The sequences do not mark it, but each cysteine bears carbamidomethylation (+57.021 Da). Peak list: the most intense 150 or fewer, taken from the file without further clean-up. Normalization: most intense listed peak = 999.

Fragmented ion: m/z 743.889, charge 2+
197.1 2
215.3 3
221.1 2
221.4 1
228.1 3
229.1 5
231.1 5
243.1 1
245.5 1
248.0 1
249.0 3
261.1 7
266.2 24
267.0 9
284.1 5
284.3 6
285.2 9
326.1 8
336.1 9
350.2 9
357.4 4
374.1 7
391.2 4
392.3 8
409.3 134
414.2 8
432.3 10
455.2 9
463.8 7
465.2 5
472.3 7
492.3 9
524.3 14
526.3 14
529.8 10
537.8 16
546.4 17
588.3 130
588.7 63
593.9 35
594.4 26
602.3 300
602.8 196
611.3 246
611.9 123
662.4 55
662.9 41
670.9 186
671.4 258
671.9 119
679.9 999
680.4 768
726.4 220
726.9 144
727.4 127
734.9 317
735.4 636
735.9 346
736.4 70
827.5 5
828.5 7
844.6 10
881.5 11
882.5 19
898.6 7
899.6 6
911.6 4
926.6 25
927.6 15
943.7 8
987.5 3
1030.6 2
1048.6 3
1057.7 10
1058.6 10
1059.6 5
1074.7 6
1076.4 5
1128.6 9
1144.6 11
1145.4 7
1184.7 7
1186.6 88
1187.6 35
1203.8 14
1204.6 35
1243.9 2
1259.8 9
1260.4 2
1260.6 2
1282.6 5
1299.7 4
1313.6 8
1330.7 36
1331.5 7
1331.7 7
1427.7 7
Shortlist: unassigned

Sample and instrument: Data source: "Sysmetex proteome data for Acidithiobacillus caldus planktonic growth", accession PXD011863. The biological material was derived from Acidithiobacillus caldus. The sample: material: planktonic cells. Enzyme used for proteolysis: trypsin. Instrument | LTQ Orbitrap Elite. Fragment masses are of low resolution, good to about 0.5 m/z.